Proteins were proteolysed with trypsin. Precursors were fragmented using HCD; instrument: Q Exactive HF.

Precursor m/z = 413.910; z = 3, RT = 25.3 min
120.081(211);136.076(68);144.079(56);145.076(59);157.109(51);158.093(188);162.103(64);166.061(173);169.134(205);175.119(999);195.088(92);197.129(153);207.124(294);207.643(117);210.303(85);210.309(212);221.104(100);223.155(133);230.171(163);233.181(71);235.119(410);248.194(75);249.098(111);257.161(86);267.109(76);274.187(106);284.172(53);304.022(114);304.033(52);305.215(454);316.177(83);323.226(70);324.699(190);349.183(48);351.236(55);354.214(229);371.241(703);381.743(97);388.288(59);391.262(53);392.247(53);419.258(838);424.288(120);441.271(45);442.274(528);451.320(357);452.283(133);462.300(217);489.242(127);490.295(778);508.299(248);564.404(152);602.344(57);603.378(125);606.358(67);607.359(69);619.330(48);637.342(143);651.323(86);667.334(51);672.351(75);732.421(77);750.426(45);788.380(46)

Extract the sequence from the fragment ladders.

With m/z 413.910 and charge 3+, the precursor has a neutral mass of 1238.708 Da.

y series, read from the C-terminus, starting from water plus a proton (19.018):
y1 175.119: +156.101 = R
y2 274.187: +99.068 = V
y3 371.241: +97.054 = P
y4 508.299: +137.058 = H
y5 637.342: +129.043 = E
y6 750.426: +113.084 = L/I
MH+ exceeds the last y ion by 489.29, corresponding to perhaps A + N, or G + Q, after taking off the terminal +304.21 (order unknown)

b series, N-terminal residue first, counted from a proton (1.007):
b1 419.258: +418.251 = N with the terminal +304.21
b2 490.295: +71.037 = A
b3 603.378: +113.083 = L/I
b4 732.421: +129.043 = E

It matches [TMTpro]-NAIEHPVR, which is 1238.706 Da by calculation. The mass differences alone cannot distinguish L from I.

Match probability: 99%
Assignments: [(175.119, "y1"), (419.258, "b1"), (490.295, "b2"), (371.241, "y3"), (305.215, "intact tag"), (235.119, "int(HP)"), (207.124, "int(HP-CO)"), (508.299, "y4"), (354.214, "y3-NH3"), (462.300, "a2"), (169.134, "int(PV-CO)"), (158.093, "y1-NH3"), (197.129, "int(PV)"), (637.342, "y5"), (603.378, "b3"), (249.098, "int(EH-H2O)"), (274.187, "y2"), (257.161, "y2-NH3"), (732.421, "b4"), (267.109, "int(EH)"), (391.262, "a1"), (157.109, "y1-H2O"), (619.330, "y5-H2O"), (750.426, "y6")]